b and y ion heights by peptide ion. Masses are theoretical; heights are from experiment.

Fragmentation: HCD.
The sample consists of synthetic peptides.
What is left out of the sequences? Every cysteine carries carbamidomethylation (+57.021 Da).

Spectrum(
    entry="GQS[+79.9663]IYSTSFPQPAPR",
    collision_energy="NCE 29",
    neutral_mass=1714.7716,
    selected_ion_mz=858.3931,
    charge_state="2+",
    mzs=np.array([1530.699,1363.700,1250.616,1087.553,1000.521,899.473,812.441,665.373,629.233,625.812,568.320,466.170,440.262,353.086,343.209,272.172,186.087,175.119]),
    intensities=np.array([3,10,94,89,35,48,36,100,2,2,4,1,46,10,4,18,11,3]),
    assignment=["y13","y12","y11","y10","y9","y8","y7","y6","b5","y11++","y5","b4","y4","b3","y3","y2","b2","y1"]
)

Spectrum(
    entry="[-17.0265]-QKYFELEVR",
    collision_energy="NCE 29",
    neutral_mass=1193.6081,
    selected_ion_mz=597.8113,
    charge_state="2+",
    mzs=np.array([1020.504,955.488,921.435,792.425,679.309,645.357,550.266,542.295,516.314,478.248,403.230,403.198,274.187,240.134,175.119]),
    intensities=np.array([4,76,7,100,14,87,31,3,69,5,15,44,43,78,21]),
    assignment=["b8","y7","b7","y6","b5","y5","b4","y8++","y4","y7++","y3","b3","y2","b2","y1"]
)

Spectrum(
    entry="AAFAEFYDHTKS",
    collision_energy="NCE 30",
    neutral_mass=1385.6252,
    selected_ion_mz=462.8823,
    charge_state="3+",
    mzs=np.array([1097.490,1026.453,897.410,750.342,658.301,622.783,587.278,549.249,513.730,490.230,472.251,449.209,375.674,361.187,335.193,294.143,290.150,236.629,234.145,143.081,106.050]),
    intensities=np.array([30,48,86,69,7,39,41,92,45,2,42,66,12,2,26,3,33,5,23,100,14]),
    assignment=["y9","y8","y7","y6","y11++","y10++","y5","y9++","y8++","b5","y4","y7++","y6++","b4","y3","y5++","b3","y4++","y2","b2","y1"]
)

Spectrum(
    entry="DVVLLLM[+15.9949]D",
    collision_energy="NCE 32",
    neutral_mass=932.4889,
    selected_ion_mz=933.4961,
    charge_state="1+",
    mzs=np.array([800.459,653.423,620.332,540.339,507.248,427.255,394.164,314.171,281.080,215.103]),
    intensities=np.array([1,6,5,38,9,98,29,100,44,26]),
    assignment=["b7","b6","y5","b5","y4","b4","y3","b3","y2","b2"]
)

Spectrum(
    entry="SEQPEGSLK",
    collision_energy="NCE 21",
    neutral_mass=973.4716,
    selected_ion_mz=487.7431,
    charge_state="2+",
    mzs=np.array([758.404,630.346,533.293,444.227,404.250,379.706,345.140,260.197,217.082,147.113]),
    intensities=np.array([25,100,2,2,6,17,29,2,36,3]),
    assignment=["y7","y6","y5","y8++","y4","y7++","b3","y2","b2","y1"]
)

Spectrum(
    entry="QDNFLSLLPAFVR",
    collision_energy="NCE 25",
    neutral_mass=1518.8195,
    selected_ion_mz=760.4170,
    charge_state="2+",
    mzs=np.array([1391.768,1276.741,1162.698,1015.630,931.488,902.546,815.514,705.320,702.430,618.288,589.346,505.204,421.256,358.136,274.187,244.093,175.119]),
    intensities=np.array([4,28,14,50,3,100,30,1,41,6,80,15,1,14,2,11,5]),
    assignment=["y12","y11","y10","y9","b8","y8","y7","b6","y6","b5","y5","b4","y3","b3","y2","b2","y1"]
)

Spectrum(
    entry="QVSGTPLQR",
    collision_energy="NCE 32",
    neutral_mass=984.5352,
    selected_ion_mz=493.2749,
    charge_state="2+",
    mzs=np.array([857.484,758.416,671.383,614.362,513.314,416.262,307.685,303.178,257.161,228.134,175.119]),
    intensities=np.array([6,100,17,7,57,4,2,5,11,6,14]),
    assignment=["y8","y7","y6","y5","y4","y3","y5++","y2","y4++","b2","y1"]
)

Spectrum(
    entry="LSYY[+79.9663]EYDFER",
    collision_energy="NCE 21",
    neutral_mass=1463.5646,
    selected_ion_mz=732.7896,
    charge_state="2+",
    mzs=np.array([1351.488,1290.460,1264.456,1101.392,1014.349,899.322,858.363,736.259,729.320,676.248,632.732,607.216,566.257,451.230,364.187,304.162,201.123,175.119]),
    intensities=np.array([7,3,13,23,6,3,14,7,13,43,100,8,11,9,2,4,8,6]),
    assignment=["y9","b9","y8","y7","b7","b6","y6","b5","y5","y9++","y8++","b4","y4","y3","b3","y2","b2","y1"]
)

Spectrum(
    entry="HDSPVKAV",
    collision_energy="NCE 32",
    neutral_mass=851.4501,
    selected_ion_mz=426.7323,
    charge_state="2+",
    mzs=np.array([715.398,664.341,600.372,536.246,513.340,437.178,368.193,340.125,332.674,317.218,253.093,189.123,118.086]),
    intensities=np.array([6,16,8,100,6,17,50,56,2,24,91,39,22]),
    assignment=["y7","b6","y6","b5","y5","b4","b7++","b3","b6++","y3","b2","y2","y1"]
)

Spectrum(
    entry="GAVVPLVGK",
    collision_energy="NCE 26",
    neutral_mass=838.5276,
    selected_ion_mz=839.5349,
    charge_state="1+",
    mzs=np.array([711.476,693.429,636.408,612.408,537.340,513.340,424.255,327.203,303.203,228.134]),
    intensities=np.array([2,5,26,9,18,100,3,10,9,13]),
    assignment=["y7","b8","b7","y6","b6","y5","b5","b4","y3","b3"]
)